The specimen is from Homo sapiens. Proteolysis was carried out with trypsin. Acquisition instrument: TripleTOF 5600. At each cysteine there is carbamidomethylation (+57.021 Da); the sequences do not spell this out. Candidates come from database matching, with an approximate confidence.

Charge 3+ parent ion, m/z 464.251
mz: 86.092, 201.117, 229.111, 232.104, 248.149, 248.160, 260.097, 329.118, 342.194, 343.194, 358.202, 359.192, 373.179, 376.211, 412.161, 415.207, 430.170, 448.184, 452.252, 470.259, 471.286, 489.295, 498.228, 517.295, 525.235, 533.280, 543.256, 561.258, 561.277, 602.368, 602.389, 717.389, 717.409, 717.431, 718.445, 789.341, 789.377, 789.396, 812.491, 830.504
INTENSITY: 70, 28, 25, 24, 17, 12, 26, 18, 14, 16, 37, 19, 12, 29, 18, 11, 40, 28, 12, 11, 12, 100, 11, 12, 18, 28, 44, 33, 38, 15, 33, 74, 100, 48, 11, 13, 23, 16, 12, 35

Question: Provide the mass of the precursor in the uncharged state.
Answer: A neutral mass of 1389.731 Da follows from (m/z − 1.00728) × 3.

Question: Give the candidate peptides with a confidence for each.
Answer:
  CVSTLLDLIQTK (prob. 0.99)

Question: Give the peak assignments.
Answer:
| m/z | ion |
|---|---|
| 248.160 | y2 |
| 343.194 | internal-IQT |
| 358.202 | y3-H2O |
| 359.192 | y3-NH3 |
| 430.170 | b4-H2O |
| 448.184 | b4 |
| 470.259 | internal-DLIQ |
| 471.286 | y4-H2O |
| 489.295 | y4 |
| 543.256 | b5-H2O |
| 561.277 | b5 |
| 602.389 | y5 |
| 717.409 | y6 |
| 789.377 | b7 |
| 812.491 | y7-H2O |
| 830.504 | y7 |

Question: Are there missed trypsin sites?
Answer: No, none.

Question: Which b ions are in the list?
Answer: b4, b5 and b7.

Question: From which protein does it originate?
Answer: AP-1 complex subunit beta-1 (AP1B1, Q10567), residues 391 to 402 (other genes whose proteins hold it: 1).

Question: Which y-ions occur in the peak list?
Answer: y2, y4, y5, y6 and y7.